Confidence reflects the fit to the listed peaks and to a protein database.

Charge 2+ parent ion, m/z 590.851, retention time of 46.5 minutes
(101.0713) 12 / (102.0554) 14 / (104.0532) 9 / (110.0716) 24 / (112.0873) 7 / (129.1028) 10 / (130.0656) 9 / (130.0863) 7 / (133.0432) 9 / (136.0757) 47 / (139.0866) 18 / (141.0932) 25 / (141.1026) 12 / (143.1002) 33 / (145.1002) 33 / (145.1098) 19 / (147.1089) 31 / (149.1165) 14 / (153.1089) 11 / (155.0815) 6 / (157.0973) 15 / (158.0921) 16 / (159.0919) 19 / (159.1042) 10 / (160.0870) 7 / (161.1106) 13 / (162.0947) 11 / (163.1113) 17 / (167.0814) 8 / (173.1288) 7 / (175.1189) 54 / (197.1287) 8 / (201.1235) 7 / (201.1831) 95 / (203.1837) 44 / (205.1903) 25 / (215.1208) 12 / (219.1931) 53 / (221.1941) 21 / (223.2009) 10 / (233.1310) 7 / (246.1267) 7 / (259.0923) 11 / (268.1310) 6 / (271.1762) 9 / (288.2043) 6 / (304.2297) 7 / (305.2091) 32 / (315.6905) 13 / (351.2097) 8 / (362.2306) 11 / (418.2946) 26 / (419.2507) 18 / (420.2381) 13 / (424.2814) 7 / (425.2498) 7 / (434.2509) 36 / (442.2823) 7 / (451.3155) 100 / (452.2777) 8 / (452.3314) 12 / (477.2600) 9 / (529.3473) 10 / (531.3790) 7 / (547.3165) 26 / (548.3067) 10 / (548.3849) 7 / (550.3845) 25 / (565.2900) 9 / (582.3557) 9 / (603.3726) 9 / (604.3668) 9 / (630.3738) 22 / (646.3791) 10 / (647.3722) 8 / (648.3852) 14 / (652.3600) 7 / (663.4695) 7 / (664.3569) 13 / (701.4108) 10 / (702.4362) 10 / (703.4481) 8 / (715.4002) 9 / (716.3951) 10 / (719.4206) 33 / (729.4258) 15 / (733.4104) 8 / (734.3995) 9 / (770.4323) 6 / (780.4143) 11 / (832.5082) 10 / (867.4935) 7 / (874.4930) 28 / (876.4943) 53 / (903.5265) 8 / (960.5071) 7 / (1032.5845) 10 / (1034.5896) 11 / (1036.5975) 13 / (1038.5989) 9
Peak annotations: 175.1189 (y1 +R); 288.2043 (y2 +I); 529.3473 (y4 +QL); 729.4258 (y6 +AE); 452.2777 (b1 +[iTRAQ8plex]-F); 652.3600 (b3 +AE); 780.4143 (b4 +Q); 158.0921 (y1-NH3); 271.1762 (y2-NH3); 876.4943 (b5-NH3); 424.2814 (a1); 101.0713 (Imm-Q); 102.0554 (Imm-E); 112.0873 (Imm-R-NH3)
Sequences that fit: {"[iTRAQ8plex]-FAEQLIR": "probable, 90%"}
PTMs: an iTRAQ 8-plex tag on the N-terminus; Cleavages seen: 5 of 6; Protein match: Deoxynucleoside triphosphate triphosphohydrolase SAMHD1 (SAMHD1, Q9Y3Z3); Position in protein: 545-551; Protein's organism: Homo sapiens; Observed mass: 1179.687 Da
Further peaks fit a co-eluting peptide: [iTRAQ8plex]-EITALAPSTMK[iTRAQ8plex], 3+, precursor 590.68. Ions: 451.3155 (y1); 582.3557 (y2); 648.3852 (b3); 719.4206 (b4); 832.5082 (b5); 867.4935 (y5)

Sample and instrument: The sample under study is from Homo sapiens. Conditions of this sample: material: uterosacral ligament connective tissue. Peptides were produced with trypsin as the protease. Spectra were acquired on Q Exactive.